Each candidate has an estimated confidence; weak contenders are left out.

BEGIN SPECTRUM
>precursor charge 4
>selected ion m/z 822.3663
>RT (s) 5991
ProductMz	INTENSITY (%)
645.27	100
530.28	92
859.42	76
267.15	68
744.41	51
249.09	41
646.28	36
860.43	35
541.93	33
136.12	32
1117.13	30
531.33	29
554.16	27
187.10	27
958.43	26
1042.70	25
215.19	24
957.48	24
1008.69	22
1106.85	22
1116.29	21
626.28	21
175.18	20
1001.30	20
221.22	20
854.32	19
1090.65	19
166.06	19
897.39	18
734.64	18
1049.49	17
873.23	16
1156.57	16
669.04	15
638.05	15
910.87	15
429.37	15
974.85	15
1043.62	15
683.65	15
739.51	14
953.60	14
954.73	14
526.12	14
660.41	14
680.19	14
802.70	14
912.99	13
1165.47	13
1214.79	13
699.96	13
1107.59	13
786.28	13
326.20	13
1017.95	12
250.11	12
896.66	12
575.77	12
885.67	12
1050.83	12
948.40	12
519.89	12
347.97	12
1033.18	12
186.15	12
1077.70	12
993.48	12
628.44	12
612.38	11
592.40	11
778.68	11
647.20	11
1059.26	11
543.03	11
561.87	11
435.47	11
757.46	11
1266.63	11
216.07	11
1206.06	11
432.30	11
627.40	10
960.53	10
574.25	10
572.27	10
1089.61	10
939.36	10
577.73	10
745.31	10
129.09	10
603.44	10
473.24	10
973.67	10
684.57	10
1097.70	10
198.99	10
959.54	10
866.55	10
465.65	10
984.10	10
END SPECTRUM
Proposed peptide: EHPFDC(+57.02)NGPTQIYRS(+79.97)ESTEVDVDGNAIR (confidence 40%); else EHPFDC(+57.02)NGPTQIYRSES(+79.97)TEVDVDGNAIR (confidence 30%); else EHPFDC(+57.02)NGPTQIYRSEST(+79.97)EVDVDGNAIR (confidence 15%); else EHPFDC(+57.02)NGPTQIY(+79.97)RSESTEVDVDGNAIR (confidence 5%)
Too few site-determining ions to place the modification firmly.
Protein: Low specificity L-threonine aldolase (GLY1, P37303); Neutral mass: 3285.436 Da
What each peak is (best match): 136.12 (Imm-Y), 175.18 (y1), 249.09 (b2-H2O), 267.15 (b2), 473.24 (y4), 530.28 (y5), 531.33 (y5+i), 626.28 (b5), 627.40 (b5+i), 645.27 (y6), 646.28 (y6+i), 744.41 (y7), 745.31 (y7+i), 786.28 (b6), 859.42 (y8), 860.43 (y8+i), 939.36 (b8-H2O), 953.60 (y17-H3PO4^2), 957.48 (b16-H3PO4^2 or b8), 958.43 (y9), 959.54 (y9+i), 1117.13 (y19^2), 1214.79 (b20^2)

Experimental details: Sampled organism(s): Saccharomyces cerevisiae. Peptides were generated by digestion with trypsin. Analysis was carried out on Orbitrap Fusion Lumos. Fragment tolerance: 0.5 m/z.